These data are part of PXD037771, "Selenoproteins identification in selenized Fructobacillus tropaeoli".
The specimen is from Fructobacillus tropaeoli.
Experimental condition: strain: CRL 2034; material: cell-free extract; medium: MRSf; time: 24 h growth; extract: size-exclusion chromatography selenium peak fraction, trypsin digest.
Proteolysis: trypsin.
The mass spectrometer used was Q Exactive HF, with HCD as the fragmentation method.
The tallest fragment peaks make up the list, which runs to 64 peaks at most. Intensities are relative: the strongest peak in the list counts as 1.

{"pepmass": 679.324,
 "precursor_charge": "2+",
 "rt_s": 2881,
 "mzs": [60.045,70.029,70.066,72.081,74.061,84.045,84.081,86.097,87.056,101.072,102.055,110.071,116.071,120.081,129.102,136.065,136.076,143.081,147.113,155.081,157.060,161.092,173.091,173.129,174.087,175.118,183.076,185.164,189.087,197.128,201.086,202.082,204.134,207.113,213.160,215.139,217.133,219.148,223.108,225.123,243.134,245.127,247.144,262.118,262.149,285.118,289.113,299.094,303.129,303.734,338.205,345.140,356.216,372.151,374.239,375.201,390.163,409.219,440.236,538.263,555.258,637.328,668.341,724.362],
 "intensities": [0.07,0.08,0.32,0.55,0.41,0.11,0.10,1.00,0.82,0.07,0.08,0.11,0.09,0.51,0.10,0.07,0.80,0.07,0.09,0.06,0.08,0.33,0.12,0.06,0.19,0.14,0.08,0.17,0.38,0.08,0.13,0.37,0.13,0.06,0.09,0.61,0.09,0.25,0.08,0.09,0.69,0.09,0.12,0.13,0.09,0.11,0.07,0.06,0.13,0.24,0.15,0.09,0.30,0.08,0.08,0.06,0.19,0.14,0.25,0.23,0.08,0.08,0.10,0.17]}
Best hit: TSNSPFSVEFSR
How sure: confident
Modified residues: none; Calculated monoisotopic mass: 1356.6310 Da; Intensity explained: 40%; Cleavages seen: 9 of 11; Organism: Fructobacillus tropaeoli; Precursor neutral mass: 1356.633 Da; Residues whose order the peaks leave open: T1-S2, P5-F6
Peak annotations: 60.045 = imm S, 70.066 = imm P, 72.081 = imm V, 74.061 = a1, 84.045 = imm E-18, 87.056 = imm N, 102.055 = imm E, 120.081 = imm F, 161.092 = a2, 175.118 = y1, 189.087 = b2, 245.127 = y2-17, 262.149 = y2, 285.118 = b3-18, 289.113 = internal SNS, 303.129 = b3, 372.151 = b4-18, 390.163 = b4, 409.219 = y3, 538.263 = y4, 637.328 = y5, 724.362 = y6